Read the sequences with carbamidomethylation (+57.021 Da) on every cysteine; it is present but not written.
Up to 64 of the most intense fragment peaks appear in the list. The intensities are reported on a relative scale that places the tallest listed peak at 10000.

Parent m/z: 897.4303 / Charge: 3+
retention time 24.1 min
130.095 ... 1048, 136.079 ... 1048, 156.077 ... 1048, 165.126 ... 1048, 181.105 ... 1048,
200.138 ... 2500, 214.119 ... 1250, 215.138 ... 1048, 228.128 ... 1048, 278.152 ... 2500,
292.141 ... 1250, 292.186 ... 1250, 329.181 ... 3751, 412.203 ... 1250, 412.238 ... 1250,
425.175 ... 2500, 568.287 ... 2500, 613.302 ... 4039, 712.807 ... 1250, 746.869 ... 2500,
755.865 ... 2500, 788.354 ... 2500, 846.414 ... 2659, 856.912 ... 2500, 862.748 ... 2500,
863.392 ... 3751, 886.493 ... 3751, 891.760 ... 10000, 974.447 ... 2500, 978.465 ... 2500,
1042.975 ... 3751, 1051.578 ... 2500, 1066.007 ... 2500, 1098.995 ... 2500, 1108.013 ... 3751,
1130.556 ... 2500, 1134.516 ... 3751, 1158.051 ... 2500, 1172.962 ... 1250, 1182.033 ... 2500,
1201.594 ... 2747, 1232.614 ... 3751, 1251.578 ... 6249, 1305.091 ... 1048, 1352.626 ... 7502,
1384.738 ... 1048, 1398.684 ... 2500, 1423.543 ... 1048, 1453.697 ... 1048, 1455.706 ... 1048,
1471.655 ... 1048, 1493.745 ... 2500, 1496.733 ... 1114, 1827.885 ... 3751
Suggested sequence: NLTFHSYPGIAHTASDEELTEVMK, probability 0.90
Modifications: none
Calculated mass: 2689.2694 Da
Precursor error: -0.1 ppm
Share of listed intensity explained: 52%
Bond coverage: 11 of 23
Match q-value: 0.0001
Neutral mass: 2689.269 Da
Residues the ladder does not order: N1-T3, S6-Y7, P8-I10, S15-D16, E17-V22, M23-K24
Annotated peaks: 200.14 -> a2; 215.14 -> internal-LT; 278.15 -> y2; 329.18 -> b3; 613.30 -> b5; 746.87 -> b14-H2O^2; 755.87 -> b14^2; 856.91 -> b16^2; 863.39 -> b7; 891.76 -> precursor-NH3^3; 978.47 -> y8; 1099.00 -> y20-H2O^2; 1108.01 -> y20^2; 1130.56 -> b10; 1201.59 -> b11; 1251.58 -> y11; 1352.63 -> y12; 1471.66 -> y13-H2O; 1493.75 -> b14-NH3; 1827.89 -> y17

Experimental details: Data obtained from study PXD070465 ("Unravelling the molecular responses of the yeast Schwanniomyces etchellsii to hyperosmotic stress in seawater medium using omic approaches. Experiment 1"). Recorded for this sample: organism: Schwanniomyces etchellsii; strain: CECT 11406; material: yeast cells. Peptides were produced with trypsin as the protease. Data acquired on TripleTOF 6600+.